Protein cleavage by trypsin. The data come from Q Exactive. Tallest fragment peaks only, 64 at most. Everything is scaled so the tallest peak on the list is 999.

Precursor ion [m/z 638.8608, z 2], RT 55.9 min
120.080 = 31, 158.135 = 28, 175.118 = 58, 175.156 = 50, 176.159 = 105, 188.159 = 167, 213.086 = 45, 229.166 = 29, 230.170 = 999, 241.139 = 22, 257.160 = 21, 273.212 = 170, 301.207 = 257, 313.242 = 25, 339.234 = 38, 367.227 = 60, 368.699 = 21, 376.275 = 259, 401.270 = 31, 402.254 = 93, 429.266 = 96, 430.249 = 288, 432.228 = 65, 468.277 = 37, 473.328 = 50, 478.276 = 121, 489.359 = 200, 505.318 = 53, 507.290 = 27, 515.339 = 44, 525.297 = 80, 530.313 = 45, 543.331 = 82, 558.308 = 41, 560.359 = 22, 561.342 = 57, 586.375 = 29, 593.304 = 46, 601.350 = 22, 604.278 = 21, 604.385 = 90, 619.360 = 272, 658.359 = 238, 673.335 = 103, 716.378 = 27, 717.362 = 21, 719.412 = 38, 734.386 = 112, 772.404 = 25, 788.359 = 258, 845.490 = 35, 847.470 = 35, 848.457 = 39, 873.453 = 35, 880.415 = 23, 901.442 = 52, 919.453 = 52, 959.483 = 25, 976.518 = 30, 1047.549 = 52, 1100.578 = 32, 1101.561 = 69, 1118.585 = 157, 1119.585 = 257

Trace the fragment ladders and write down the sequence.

Given a precursor m/z of 638.8608 and a charge of 2+, the neutral mass equals 1275.707 Da.

The y ions, taken from the C-terminus, build up from water plus a proton (19.018):
y1 376.275: +357.257 = K(+229.16)
y2 489.359: +113.084 = L/I
y3 604.385: +115.026 = D
y4 719.412: +115.027 = D
y5 848.457: +129.045 = E
y6 976.518: +128.061 = Q
Intact peptide (MH+) less the final y ion: 300.20 = A with the terminal +229.16

Reading the b ions from the N-terminus, with a proton (1.007) as the start:
b1 301.207: +300.200 = A with the terminal +229.16
b2 429.266: +128.059 = Q
b3 558.308: +129.042 = E
b4 673.335: +115.027 = D
b5 788.359: +115.024 = D
b6 901.442: +113.083 = L/I
Subtracting water and the last b ion from MH+: 357.26 = K(+229.16)

Matched peptide: (tmt)-AQEDDLK(tmt). Calculated mass: 1275.708 Da. These steps cannot tell L from I.

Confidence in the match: 0.99
Identified fragments: 230.170 -> whole tag, 376.275 -> y1, 788.359 -> b5, 301.207 -> b1, 489.359 -> y2, 273.212 -> a1, 673.335 -> b4, 429.266 -> b2, 604.385 -> y3, 901.442 -> b6, 530.313 -> a3, 558.308 -> b3, 848.457 -> y5, 719.412 -> y4, 873.453 -> a6, 401.270 -> a2, 976.518 -> y6, 586.375 -> y3-H2O, 959.483 -> y6-NH3